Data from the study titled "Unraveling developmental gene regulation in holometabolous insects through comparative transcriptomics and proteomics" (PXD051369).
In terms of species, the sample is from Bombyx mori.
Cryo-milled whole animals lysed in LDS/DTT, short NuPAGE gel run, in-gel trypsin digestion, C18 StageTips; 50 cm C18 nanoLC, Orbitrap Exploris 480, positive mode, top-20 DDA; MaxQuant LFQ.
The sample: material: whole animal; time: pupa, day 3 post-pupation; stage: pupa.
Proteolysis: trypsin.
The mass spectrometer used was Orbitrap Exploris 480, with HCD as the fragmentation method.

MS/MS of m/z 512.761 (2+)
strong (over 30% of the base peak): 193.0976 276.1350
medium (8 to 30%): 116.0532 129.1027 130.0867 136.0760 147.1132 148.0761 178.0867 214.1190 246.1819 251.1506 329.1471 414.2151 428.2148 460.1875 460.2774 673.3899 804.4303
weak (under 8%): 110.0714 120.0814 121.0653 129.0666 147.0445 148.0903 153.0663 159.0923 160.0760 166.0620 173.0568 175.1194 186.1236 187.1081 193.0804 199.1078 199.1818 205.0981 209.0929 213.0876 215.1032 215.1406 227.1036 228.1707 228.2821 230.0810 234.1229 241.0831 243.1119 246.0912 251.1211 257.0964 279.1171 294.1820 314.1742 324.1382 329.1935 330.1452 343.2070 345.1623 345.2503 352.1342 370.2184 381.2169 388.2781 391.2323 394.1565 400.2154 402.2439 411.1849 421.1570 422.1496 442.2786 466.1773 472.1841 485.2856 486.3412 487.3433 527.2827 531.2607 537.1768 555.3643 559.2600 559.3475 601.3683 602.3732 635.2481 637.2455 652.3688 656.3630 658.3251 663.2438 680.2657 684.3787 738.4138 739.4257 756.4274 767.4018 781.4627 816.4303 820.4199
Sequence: (+57.02)-YMNVDVVK [fairly confident]
Chemical formula: C45H73N11O14S
Theoretical neutral mass: 1023.5059 Da
Cleavages seen: 7 of 7
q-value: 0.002
Neutral mass: 1023.507 Da
Peaks accounted for: y1-H2O (129.1027), y1-NH3 (130.0867), immonium Y (136.0760), y1 (147.1132), internal NV-CO (186.1236), internal VD-CO (187.1081), a1 (193.0976), internal NV (214.1190), internal VD (215.1032), y2-H2O (228.1707), internal MN (246.0912), y2 (246.1819), internal VDV (314.1742), a2 (324.1382), internal NVD (329.1471), internal MNV (345.1623), y3 (345.2503), b2 (352.1342), internal NVDV (428.2148), internal MNVD (460.1875), y4 (460.2774), b3 (466.1773), y5 (559.3475), y6-NH3 (656.3630), b5-NH3 (663.2438), y6 (673.3899), b5 (680.2657), y7 (804.4303)